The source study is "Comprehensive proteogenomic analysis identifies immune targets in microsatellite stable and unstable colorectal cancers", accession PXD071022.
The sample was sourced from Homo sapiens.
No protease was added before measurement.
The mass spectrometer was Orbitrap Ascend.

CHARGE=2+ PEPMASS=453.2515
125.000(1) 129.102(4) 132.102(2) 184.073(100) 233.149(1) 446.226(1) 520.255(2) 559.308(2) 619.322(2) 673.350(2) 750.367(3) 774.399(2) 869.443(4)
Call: KETSINTL
Estimated confidence: moderate
Peak assignments:
673.350: b6+
774.399: b7+
559.308: b5+
132.102: y1+
233.149: y2+
446.226: b4+